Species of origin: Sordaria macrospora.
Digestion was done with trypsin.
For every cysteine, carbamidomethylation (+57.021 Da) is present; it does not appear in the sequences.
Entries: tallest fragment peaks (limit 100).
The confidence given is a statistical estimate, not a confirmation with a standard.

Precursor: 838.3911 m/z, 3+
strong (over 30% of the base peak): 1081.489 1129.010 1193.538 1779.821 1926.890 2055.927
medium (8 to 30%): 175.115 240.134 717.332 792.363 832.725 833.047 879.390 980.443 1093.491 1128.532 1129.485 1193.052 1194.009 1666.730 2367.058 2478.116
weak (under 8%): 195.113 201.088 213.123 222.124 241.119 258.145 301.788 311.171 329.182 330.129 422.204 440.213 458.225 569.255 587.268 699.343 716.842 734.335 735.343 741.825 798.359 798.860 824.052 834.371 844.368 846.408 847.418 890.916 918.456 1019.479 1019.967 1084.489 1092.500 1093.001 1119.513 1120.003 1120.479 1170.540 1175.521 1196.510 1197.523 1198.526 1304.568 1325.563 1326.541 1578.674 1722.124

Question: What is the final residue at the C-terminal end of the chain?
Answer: Arginine (R)

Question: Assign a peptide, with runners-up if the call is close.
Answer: KEAEEFLANREDTTSGGTSWER
Conf.: confident

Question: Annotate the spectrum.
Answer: y6 = 735.343, y7 = 792.363, y8 = 879.390, y9 = 980.443, y10 = 1081.489, y11 = 1196.510, y12 = 1325.563, y14^2 = 798.359, y15 = 1666.730, y16 = 1779.821, y17 = 1926.890, y18 = 2055.927, y19^2 = 1093.001, b2 = 258.145, b3 = 329.182, b4 = 458.225, b5 = 587.268, b6 = 734.335, b7 = 847.418, b8 = 918.456, b12^2 = 716.842, y6-18 = 717.332, y14-17 = 1578.674, y18-18^2 = 1019.479, y18-17^2 = 1019.967, y19-17^2 = 1084.489, y20-18^2 = 1119.513, y20-17^2 = 1120.003, y21-18 = 2367.058, b2-18 = 240.134, b2-17 = 241.119, b3-18 = 311.171, b4-18 = 440.213, b5-18 = 569.255, precursor-17^3 = 832.725, internal EA = 201.088, internal EAE = 330.129, y11 13C = 1197.523, y11 13C2 = 1198.526

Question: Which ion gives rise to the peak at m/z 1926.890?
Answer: The ion observed at m/z 1926.890 is y17. It represents the last 17 residues (FLANREDTTSGGTSWER), charge 1+.

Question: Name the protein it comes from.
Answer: Clathrin light chain (SMACR_04471, A0A8S8ZYA3), residues 180 to 201.